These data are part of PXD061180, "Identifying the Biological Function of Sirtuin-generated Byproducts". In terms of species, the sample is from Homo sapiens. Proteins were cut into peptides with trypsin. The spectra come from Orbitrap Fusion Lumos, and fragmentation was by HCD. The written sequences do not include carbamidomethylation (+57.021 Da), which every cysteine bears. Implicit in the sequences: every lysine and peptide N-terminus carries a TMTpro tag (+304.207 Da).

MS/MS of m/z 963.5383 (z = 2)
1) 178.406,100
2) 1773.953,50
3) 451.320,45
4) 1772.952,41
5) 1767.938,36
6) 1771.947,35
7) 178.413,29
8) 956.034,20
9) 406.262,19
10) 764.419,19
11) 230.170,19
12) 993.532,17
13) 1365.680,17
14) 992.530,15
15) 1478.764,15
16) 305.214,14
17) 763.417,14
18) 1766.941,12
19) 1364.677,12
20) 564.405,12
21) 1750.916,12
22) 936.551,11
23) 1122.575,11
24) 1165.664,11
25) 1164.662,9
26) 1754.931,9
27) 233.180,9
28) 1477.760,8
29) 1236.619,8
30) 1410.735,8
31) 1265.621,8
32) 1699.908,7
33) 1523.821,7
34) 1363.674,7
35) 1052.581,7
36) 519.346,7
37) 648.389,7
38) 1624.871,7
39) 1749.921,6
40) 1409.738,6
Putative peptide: TIEDLDENQLK
Probability correct: 90%
Alternatives: none close
Modified residues: only the fixed ones
Elemental formula: C71[13C]14H142N16[15N]4O29
Monoisotopic mass: 1925.0603 Da
Mass error: +0.9 ppm
Intensity explained: 17%
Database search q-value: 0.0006
Protein: Damage-control phosphatase ARMT1 (ARMT1, Q9H993)
Residues: 168-178
Neutral mass: 1925.062 Da
Order not fixed by the main ion series: L5-Q9
Explained peaks: 451.320 is y1 | 406.262 is b1 | 305.214 is intact tag | 763.417 is b4 | 564.405 is y2 | 519.346 is b2 | 648.389 is b3